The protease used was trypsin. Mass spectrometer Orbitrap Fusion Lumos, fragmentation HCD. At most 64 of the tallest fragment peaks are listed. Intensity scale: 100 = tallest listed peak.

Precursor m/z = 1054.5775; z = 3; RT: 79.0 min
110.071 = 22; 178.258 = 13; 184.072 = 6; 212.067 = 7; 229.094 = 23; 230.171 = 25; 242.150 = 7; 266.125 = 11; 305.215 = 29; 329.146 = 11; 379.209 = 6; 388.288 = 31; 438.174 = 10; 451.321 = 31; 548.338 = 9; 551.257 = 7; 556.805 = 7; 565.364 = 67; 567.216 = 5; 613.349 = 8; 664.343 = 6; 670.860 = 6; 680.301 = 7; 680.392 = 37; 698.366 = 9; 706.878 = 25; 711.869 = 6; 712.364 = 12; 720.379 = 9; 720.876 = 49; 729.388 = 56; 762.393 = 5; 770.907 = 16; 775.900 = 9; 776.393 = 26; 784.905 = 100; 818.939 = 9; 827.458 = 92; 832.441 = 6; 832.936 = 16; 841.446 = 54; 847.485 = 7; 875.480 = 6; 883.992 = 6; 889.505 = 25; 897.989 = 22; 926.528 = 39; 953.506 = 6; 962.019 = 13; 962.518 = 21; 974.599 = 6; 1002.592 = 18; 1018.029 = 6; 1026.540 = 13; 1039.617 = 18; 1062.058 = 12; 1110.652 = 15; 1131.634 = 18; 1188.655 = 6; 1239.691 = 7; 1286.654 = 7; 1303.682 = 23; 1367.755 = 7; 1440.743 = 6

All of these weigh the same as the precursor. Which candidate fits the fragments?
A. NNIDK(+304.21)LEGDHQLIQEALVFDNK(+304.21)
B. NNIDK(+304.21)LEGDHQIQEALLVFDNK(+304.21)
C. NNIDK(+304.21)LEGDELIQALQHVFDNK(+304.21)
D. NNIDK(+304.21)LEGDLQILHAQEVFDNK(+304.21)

A; NNIDK(+304.21)LEGDHQLIQEALVFDNK(+304.21). Number of matched b and y ions: 23 for A, 17 for B, 11 for C and 11 for D.

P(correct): 0.99
Peak assignments: Imm-H (110.07); b2-NH3 (212.07); b2 (229.09); int(QL) (242.15); int(HQ) (266.13); tag ion (305.22); int(QEA) (329.15); int(HQL) (379.21); int(GDHQ) (438.17); y1 (451.32); y2-NH3 (548.34); y2 (565.36); y3 (680.39); b10-H2O^2+ (711.87); b10-NH3^2+ (712.36); b10^2+ (720.88); b11-H2O^2+ (775.90); b11-NH3^2+ (776.39); b11^2+ (784.91); y4 (827.46); b12-H2O^2+ (832.44); b12-NH3^2+ (832.94); b12^2+ (841.45); b5 (889.51); b13^2+ (897.99); y5 (926.53); b14-NH3^2+ (953.51); b14^2+ (962.02); b14^2+ M+1 (962.52); a6 (974.60); b6 (1002.59); b15-NH3^2+ (1018.03); b15^2+ (1026.54); y6 (1039.62); b16^2+ (1062.06); y7 (1110.65); b7 (1131.63); b8 (1188.66); y8 (1239.69); b9-NH3 (1286.65); b9 (1303.68); y9 (1367.76); b10 (1440.74)